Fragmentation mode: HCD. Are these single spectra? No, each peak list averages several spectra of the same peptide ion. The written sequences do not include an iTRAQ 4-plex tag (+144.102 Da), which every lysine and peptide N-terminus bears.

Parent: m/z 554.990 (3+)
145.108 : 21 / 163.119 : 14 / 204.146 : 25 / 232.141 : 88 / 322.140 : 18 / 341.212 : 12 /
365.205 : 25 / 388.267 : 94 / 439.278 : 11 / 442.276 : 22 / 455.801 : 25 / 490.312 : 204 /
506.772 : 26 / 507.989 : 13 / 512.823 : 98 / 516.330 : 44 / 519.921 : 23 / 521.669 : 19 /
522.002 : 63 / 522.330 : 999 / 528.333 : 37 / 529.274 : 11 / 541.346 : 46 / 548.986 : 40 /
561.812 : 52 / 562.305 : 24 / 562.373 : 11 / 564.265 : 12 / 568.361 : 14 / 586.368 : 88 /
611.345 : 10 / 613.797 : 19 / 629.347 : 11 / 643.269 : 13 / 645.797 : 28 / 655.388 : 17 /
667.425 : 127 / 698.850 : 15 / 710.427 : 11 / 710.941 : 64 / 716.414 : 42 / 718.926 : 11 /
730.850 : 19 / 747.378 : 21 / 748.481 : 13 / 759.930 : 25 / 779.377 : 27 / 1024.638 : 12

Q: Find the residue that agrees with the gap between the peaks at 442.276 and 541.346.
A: Peak-to-peak difference 99.070; matches valine (V), residue mass 99.068.

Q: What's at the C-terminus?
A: Lysine (K).

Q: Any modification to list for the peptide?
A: Yes - phosphorylation on S7.

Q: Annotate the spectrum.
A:
mz,ion
145.108,cleaved tag
204.146,a1
232.141,b1
388.267,y2
442.276,b3
455.801,b6^2
490.312,b7-98^2
512.823,y7-98^2
522.330,parent-98^3
541.346,b4
548.986,parent-18^3
561.812,y7^2
562.305,y7^2 iso1
568.361,y4-18
586.368,y4
611.345,y8^2
629.347,b9-18^2
655.388,y5-98
667.425,y10-98^2
716.414,y10^2
1024.638,y7-98

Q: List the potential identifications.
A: SPLVPKS[Phospho]PTPK
Match probability: 0.99

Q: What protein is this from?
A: Alpha-parvin (Parva, Q9EPC1), residues 8 to 18.

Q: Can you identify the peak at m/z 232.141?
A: m/z: 232.141 | Ion: b1 | Description: the first residue (S), charge 1+